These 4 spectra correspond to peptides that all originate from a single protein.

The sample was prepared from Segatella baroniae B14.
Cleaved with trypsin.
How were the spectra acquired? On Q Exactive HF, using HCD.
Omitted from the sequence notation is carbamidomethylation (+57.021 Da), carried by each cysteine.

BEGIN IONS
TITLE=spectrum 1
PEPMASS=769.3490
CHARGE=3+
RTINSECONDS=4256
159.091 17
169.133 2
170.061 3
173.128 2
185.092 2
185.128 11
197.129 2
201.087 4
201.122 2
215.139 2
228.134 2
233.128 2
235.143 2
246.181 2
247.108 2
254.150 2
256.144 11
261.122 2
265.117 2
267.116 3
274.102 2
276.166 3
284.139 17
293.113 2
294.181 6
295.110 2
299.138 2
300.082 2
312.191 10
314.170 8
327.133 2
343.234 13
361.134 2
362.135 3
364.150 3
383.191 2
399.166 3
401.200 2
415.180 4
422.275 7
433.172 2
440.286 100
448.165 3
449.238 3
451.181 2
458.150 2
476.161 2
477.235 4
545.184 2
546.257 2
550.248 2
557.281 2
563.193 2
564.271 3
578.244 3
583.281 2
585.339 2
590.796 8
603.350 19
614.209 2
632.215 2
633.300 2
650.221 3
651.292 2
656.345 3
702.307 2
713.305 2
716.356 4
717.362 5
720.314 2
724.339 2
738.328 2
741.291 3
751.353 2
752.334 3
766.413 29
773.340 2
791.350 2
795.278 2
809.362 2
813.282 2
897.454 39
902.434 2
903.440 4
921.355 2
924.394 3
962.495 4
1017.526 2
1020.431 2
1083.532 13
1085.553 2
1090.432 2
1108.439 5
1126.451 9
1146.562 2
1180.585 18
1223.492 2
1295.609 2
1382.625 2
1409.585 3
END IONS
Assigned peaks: 246.181 = y_2+, 343.234 = y_3+, 440.286 = y_4+, 603.350 = y_5+, 766.413 = y_6+, 897.454 = y_7+, 1083.532 = y_8+, 1180.585 = y_9+, 590.796 = y_9++, 1295.609 = y_10+, 185.128 = b_2+, 314.170 = b_3+, 477.235 = b_4+, 564.271 = b_5+, 651.292 = b_6+, 738.328 = b_7+, 809.362 = b_8+, 924.394 = b_9+, 1126.451 = b_11+, 1223.492 = b_12+, 1409.585 = b_13+, 422.275 = y_4-H2O+, 546.257 = b_5-H2O+, 720.314 = b_7-H2O+, 791.350 = b_8-H2O+, 1108.439 = b_11-H2O+, 449.238 = a_4+, 169.133 = PV-CO internal, 197.129 = PV internal, 201.087 = AE internal, 233.128 = YP-CO internal, 256.144 = PW-CO internal, 261.122 = YP internal, 265.117 = EY-CO internal, 267.116 = MY-CO internal, 274.102 = SAD internal, 284.139 = PW internal, 293.113 = EY internal, 294.181 = PPV internal, 295.110 = MY internal, 299.138 = YY-CO internal, 327.133 = YY internal, 361.134 = SSAD internal, 364.150 = AEY internal, 399.166 = DPW internal, 415.180 = PWM internal, 451.181 = AEYS internal, 578.244 = PWMY internal, 159.091 = Imm-W
Putative peptide: LAEYSSSADSDPWMYYPPVK (prob. 0.99)

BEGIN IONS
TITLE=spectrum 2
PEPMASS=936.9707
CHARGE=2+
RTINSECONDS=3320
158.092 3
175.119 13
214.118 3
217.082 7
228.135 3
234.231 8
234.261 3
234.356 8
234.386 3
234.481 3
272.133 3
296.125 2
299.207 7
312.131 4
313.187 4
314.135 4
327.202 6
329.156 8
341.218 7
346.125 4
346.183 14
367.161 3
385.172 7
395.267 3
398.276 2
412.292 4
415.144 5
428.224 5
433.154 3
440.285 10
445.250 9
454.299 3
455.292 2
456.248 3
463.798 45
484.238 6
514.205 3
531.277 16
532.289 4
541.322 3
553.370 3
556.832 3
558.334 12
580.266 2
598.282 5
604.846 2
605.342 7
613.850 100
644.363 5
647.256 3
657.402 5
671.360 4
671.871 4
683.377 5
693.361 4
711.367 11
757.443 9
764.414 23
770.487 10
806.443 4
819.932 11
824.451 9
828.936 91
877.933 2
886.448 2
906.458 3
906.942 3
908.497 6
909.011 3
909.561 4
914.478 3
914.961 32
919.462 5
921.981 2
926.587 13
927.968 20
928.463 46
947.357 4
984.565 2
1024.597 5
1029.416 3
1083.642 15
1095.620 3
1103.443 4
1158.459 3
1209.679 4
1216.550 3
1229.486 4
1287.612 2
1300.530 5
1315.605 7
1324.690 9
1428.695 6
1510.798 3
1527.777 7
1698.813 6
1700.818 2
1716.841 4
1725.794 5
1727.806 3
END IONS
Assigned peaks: 175.119 = y_1+, 346.183 = y_3+, 445.250 = y_4+, 558.334 = y_5+, 657.402 = y_6+, 770.487 = y_7+, 926.587 = y_8+, 463.798 = y_8++, 556.832 = y_10++, 613.850 = y_11++, 671.360 = y_12++, 764.414 = y_14++, 828.936 = y_15++, 886.448 = y_16++, 217.082 = b_2+, 346.125 = b_3+, 433.154 = b_4+, 647.256 = b_6+, 947.357 = b_9+, 1216.550 = b_11+, 1315.605 = b_12+, 1428.695 = b_13+, 1698.813 = b_16+, 158.092 = y_1-NH3+, 272.133 = y_2-NH3+, 329.156 = y_3-NH3+, 428.224 = y_4-NH3+, 909.561 = y_8-NH3+, 1024.597 = y_9-NH3+, 1095.620 = y_10-NH3+, 604.846 = y_11-H2O++, 605.342 = y_11-NH3++, 1324.690 = y_12-NH3+, 1510.798 = y_14-NH3+, 819.932 = y_15-H2O++, 877.933 = y_16-NH3++, 415.144 = b_4-H2O+, 1287.612 = a_12+, 927.968 = precursor-H2O++, 928.463 = precursor-NH3++
Putative peptide: TDESVDNADRLVLVGNR (prob. 0.99)

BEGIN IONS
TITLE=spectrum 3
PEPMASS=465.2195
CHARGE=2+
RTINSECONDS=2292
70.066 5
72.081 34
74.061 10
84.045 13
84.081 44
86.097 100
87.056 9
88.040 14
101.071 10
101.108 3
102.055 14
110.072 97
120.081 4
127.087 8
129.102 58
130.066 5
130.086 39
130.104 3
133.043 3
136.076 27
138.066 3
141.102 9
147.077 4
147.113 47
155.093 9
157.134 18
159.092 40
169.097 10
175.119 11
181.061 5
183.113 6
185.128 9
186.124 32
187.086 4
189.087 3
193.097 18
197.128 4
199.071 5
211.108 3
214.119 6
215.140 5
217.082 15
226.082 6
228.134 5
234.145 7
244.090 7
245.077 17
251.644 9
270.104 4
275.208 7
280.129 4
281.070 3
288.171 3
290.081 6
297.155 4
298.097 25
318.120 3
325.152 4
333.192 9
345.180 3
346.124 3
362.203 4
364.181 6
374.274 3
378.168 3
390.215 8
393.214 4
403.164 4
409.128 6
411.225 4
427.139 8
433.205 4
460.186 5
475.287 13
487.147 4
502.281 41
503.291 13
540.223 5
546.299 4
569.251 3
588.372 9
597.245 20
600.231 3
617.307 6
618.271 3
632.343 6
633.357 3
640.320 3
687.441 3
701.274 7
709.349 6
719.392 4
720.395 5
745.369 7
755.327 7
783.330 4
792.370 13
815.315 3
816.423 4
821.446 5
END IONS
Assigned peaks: 147.113 = y_1+, 333.192 = y_2+, 390.215 = y_3+, 632.343 = y_5+, 792.370 = y_6+, 298.097 = b_2+, 427.139 = b_3+, 540.223 = b_4+, 597.245 = b_5+, 783.330 = b_6+, 129.102 = y_1-H2O+, 130.086 = y_1-NH3+, 409.128 = b_3-H2O+, 270.104 = a_2+, 569.251 = a_5+, 755.327 = a_6+, 403.164 = CEL internal, 460.186 = CELG internal, 84.045 = Imm-E-H2O, 84.081 = Imm-K-NH3, 86.097 = Imm-L/I, 101.108 = Imm-K, 102.055 = Imm-E, 110.072 = Imm-H, 133.043 = Imm-C(cam), 159.092 = Imm-W
Putative peptide: HCELGWK (prob. 0.99)

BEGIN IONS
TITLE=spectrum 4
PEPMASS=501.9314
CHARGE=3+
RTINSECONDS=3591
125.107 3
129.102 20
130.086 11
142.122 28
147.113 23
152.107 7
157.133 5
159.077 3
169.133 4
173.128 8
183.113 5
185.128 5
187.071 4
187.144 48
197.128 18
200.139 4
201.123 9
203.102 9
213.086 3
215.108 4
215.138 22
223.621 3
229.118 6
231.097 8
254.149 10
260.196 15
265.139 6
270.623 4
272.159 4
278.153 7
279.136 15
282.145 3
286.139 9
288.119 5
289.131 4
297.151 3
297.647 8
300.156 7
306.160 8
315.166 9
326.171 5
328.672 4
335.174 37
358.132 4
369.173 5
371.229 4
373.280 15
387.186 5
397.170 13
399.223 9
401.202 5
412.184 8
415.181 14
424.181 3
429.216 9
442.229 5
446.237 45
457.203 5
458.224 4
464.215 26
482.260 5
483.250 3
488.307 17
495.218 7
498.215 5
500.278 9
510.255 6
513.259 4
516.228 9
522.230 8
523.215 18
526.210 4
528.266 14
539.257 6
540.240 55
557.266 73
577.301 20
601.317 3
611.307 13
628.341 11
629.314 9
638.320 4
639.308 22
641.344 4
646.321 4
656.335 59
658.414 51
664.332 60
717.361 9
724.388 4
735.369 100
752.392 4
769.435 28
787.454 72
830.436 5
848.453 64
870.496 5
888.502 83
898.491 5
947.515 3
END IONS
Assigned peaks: 147.113 = y_1+, 278.153 = y_2+, 335.174 = y_3+, 464.215 = y_4+, 577.301 = y_5+, 664.332 = y_6+, 735.369 = y_7+, 848.453 = y_8+, 947.515 = y_9+, 200.139 = b_2+, 315.166 = b_3+, 215.108 = b_4++, 557.266 = b_5+, 279.136 = b_5++, 656.335 = b_6+, 328.672 = b_6++, 129.102 = y_1-H2O+, 130.086 = y_1-NH3+, 646.321 = y_6-H2O+, 717.361 = y_7-H2O+, 830.436 = y_8-H2O+, 183.113 = b_2-NH3+, 412.184 = b_4-NH3+, 539.257 = b_5-H2O+, 540.240 = b_5-NH3+, 270.623 = b_5-NH3++, 638.320 = b_6-H2O+, 639.308 = b_6-NH3+, 752.392 = b_7-NH3+, 628.341 = a_6+, 157.133 = LA-CO internal, 159.077 = AS internal, 173.128 = SL-CO internal, 185.128 = LA internal, 187.071 = AD internal, 201.123 = SL internal, 254.149 = LAS-H2O internal, 272.159 = LAS internal, 282.145 = LEG-H2O internal, 300.156 = LEG internal, 371.229 = VLAS internal, 387.186 = SLEG internal, 457.203 = DNQV internal
Putative peptide: KADNQVLASLEGMK (prob. 0.99)
Probable second peptide in the scan: ITEGIDILK (2+), giving 215.138 = b_2+, 260.196 = y_2+, 373.280 = y_3+, 401.202 = b_4+, 488.307 = y_4+, 629.314 = b_6+, 658.414 = y_6+, 787.454 = y_7+, 888.502 = y_8+

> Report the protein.
BNR/Asp-box repeat domain protein (PBR_0538, D8DZS3).

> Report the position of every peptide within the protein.
KADNQVLASLEGMK (132-145), TDESVDNADRLVLVGNR (277-293), LAEYSSSADSDPWMYYPPVK (307-326), HCELGWK (411-417).

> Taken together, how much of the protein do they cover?
Out of 424 residues, 58; that is 14%.